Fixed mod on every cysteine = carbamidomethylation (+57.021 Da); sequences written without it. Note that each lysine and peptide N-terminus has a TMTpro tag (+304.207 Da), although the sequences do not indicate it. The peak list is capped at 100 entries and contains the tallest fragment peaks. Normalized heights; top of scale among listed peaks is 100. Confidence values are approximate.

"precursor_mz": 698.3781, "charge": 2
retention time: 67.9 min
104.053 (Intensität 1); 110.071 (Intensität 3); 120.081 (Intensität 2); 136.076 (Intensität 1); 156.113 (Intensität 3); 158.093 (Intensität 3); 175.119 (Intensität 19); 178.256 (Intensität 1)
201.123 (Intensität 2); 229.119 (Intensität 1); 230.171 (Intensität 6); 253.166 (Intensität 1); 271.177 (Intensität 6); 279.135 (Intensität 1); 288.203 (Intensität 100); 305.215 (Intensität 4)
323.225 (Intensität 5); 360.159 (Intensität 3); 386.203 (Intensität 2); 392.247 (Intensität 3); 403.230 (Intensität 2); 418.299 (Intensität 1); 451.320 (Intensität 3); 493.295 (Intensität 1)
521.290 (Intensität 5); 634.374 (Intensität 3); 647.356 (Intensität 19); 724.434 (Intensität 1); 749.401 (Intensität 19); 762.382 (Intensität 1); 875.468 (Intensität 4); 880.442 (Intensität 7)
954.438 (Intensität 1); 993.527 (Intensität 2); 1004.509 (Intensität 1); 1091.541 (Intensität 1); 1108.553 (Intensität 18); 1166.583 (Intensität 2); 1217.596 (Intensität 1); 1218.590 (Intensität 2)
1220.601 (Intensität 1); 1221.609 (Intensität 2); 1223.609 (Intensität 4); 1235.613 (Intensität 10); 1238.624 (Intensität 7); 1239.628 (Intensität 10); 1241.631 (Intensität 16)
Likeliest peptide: SELDMLDIR
Estimated confidence: 0.99
Modified residues: only the fixed ones
Precursor error: +1.2 ppm
Intensity explained: 72%
Cleavages seen: 8 of 8
Measured neutral mass: 1394.742 Da
Residues whose order the peaks leave open: none
Fragment matches: 104.053 [immonium M] | 158.093 [y1-NH3] | 175.119 [y1] | 201.123 [int(LD-CO)] | 229.119 [int(LD)] | 271.177 [y2-NH3] | 288.203 [y2] | 305.215 [tag ion] | 360.159 [int(LDM)] | 386.203 [y3-NH3] | 392.247 [b1] | 403.230 [y3] | 493.295 [a2] | 521.290 [b2] | 634.374 [b3] | 647.356 [y5] | 749.401 [b4] | 762.382 [y6] | 875.468 [y7] | 880.442 [b5] | 993.527 [b6] | 1004.509 [y8] | 1108.553 [b7]

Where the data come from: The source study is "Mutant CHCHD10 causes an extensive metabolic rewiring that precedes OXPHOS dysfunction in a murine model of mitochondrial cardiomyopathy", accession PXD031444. Organism(s): Mus musculus. Recorded for this sample: material: heart. Proteolysis was carried out with trypsin. For these measurements the instrument was Orbitrap Fusion Lumos and fragmentation was done by HCD.